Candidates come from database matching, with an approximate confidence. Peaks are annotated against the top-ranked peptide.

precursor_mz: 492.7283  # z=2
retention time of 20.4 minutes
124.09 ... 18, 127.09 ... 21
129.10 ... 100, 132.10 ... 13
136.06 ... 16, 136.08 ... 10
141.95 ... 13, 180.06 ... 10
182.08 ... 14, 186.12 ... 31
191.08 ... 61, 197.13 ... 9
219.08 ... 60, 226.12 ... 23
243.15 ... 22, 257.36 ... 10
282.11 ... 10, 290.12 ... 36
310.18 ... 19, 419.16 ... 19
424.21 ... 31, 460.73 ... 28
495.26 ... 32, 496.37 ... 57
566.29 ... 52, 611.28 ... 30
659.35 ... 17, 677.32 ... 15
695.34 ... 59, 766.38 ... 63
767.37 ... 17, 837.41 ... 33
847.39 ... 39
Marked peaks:
- y1, 182.08
- y2, 310.18
- y4, 424.21
- y5, 495.26
- y6, 566.29
- y7, 695.34
- y8, 766.38
- y9, 837.41
- b2, 219.08
- b3, 290.12
- b4, 419.16
- y7-H2O, 677.32
- b3-CH4SO, 226.12
- b8-CH4SO, 611.28
- a2, 191.08
- precursor-CH4SO^2+, 460.73
- GK internal, 186.12
- GGK internal, 243.15
- Y immonium, 136.08
Proposed sequence: M[Oxidation]AAEAAGGKY
How sure: high
Monoisotopic mass: 983.4382 Da
Matched intensity: 65%
Bond coverage: 8 of 9
Taxon: Homo sapiens
Precursor neutral mass: 983.442 Da

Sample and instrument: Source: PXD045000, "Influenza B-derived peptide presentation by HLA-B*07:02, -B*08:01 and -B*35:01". The biological source of the sample is Homo sapiens. The sample: strain: C1R.B*35:01; material: B-lymphoblastoid cells; genotype: transfected with HLA-B*35:01; treatment: uninfected; extract: HLA class I peptides immunopurified with W6/32 antibody; fraction: pool 6. The peptides were analyzed without enzymatic digestion. Recorded on Q Exactive.